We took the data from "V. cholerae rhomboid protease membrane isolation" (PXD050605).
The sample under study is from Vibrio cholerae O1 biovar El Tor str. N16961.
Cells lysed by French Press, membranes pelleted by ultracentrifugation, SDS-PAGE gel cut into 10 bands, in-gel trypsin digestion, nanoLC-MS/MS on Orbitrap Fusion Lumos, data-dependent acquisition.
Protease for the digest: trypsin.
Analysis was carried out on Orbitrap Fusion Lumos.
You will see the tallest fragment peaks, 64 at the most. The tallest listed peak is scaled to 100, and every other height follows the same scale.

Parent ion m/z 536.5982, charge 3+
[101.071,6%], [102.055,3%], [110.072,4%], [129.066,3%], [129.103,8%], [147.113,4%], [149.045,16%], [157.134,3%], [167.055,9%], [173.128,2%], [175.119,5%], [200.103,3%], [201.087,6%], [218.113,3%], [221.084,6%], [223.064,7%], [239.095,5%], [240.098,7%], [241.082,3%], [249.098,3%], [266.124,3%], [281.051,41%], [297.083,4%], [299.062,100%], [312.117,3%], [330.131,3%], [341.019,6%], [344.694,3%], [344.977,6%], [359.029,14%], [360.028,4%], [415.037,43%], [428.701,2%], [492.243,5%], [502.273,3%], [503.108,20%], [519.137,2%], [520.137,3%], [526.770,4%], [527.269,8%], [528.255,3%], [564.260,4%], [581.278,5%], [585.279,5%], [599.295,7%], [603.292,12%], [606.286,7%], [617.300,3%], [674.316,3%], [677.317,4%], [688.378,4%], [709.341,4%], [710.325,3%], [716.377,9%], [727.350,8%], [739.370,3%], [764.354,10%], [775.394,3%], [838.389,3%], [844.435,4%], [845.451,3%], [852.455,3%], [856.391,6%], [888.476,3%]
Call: MRDLSLQSANGSNSK
Chance of being right: 90%
Elemental formula: C63H110N22O25S
Theoretical neutral mass: 1606.7733 Da
Explained intensity: 16%
Backbone bonds with an ion: 8 of 14
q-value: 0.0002
Measured neutral mass: 1606.773 Da
Annotated peaks: 603.29 b5, 764.35 y8, 716.38 b6, 129.10 y1-H2O, 606.29 y6, 101.07 immonium Q, 492.24 y5, 585.28 b5-H2O, 688.38 a6, 677.32 y7, 844.44 b7, 147.11 y1, 218.11 y4++